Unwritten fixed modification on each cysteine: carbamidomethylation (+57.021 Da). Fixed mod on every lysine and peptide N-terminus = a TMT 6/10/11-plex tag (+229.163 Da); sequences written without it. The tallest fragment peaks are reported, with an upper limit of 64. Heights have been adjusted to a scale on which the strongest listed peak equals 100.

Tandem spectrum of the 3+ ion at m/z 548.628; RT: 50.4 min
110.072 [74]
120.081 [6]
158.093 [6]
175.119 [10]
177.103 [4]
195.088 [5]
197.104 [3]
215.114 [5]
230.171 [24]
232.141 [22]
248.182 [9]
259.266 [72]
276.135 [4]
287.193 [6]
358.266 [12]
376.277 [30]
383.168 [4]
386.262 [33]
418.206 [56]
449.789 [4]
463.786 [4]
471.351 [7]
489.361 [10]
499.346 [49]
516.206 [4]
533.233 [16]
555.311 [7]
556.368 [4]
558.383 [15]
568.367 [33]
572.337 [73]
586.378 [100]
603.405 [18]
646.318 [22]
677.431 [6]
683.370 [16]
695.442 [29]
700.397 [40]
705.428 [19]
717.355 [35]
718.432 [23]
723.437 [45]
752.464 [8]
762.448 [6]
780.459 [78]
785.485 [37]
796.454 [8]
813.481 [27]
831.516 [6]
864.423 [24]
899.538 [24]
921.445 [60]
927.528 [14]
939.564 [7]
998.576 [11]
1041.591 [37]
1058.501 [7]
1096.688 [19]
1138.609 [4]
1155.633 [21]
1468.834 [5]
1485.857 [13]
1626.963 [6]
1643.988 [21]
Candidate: GVLSHGFALDGEGR - almost certain, 99%
PTMs: only the fixed ones; Chemical formula: C69[13C]4H115N20[15N]O22; Intensity explained: 61%; Taxon: Bacillus subtilis; Order not fixed by the main ion series: G11-E12
Matched peaks: 175.119 is y(1), 232.141 is y(2), 418.206 is y(4), 533.233 is y(5), 646.318 is y(6), 717.355 is y(7), 864.423 is y(8), 921.445 is y(9), 1058.501 is y(10), 287.193 is b(1), 386.262 is b(2), 499.346 is b(3), 586.378 is b(4), 723.437 is b(5), 780.459 is b(6), 927.528 is b(7), 158.093 is y(1)-NH3, 215.114 is y(2)-NH3, 516.206 is y(5)-NH3, 568.367 is b(4)-H2O, 705.428 is b(5)-H2O, 762.448 is b(6)-H2O, 358.266 is a(2), 471.351 is a(3), 558.383 is a(4), 695.442 is a(5), 752.464 is a(6), 899.538 is a(7), 195.088 is int(HG), 276.135 is int(GFA), 110.072 is Imm-H, 120.081 is Imm-F, 230.171 is whole tag
Further peaks fit a co-eluting peptide: RADQLIDNIK/3 at m/z 548.67, with 376.277 is y(1), 489.361 is y(2), 572.337 is b(3), 603.405 is y(3), 700.397 is b(4), 718.432 is y(4), 813.481 is b(5), 831.516 is y(5), 1041.591 is b(7), 1155.633 is b(8)

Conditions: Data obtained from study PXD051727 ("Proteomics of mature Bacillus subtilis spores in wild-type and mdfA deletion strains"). Sampled organism(s): Bacillus subtilis PY79. Experimental condition: strain: PY79; material: mature spores; extract: high pH reversed-phase peptide fraction; fraction: 4. Peptides were produced with trypsin as the protease. Spectrometer: Orbitrap Fusion.